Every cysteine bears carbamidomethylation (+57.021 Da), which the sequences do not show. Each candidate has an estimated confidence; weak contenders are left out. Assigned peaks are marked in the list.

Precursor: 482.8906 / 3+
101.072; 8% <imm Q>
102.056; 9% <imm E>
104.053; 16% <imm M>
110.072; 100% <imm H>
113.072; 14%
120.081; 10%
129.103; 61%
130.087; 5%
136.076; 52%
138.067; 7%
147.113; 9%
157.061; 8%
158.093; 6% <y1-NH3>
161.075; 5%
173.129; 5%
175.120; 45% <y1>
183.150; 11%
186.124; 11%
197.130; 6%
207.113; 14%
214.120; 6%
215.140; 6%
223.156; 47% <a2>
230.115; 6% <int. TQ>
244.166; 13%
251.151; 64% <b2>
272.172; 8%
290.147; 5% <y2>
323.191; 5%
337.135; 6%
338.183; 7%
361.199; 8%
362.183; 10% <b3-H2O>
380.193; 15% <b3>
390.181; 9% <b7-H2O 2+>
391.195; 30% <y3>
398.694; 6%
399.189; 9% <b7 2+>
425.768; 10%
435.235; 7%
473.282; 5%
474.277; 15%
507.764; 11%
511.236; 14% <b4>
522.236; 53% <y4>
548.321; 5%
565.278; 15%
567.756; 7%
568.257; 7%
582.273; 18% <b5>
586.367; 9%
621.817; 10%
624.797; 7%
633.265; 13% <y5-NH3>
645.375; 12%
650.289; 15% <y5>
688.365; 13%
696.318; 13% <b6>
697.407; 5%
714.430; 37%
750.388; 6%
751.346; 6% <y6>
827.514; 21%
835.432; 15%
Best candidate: HLEMANTQMTDR (prob. 99%)
Mods: none
Monoisotopic mass: 1445.6391 Da
Protein match: Tropomodulin (NEMVEDRAFT_v1g102755, A7S397)
Residues: 224-235
Precursor neutral mass: 1445.650 Da

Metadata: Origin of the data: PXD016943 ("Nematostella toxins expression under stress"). The biological source of the sample is Nematostella vectensis. Recorded for this sample: material: whole polyps (3 females pooled); strain: North Carolina population; treatment: control (20 °C, normal conditions). Digested with trypsin. Note that the data were acquired on Q Exactive with HCD fragmentation.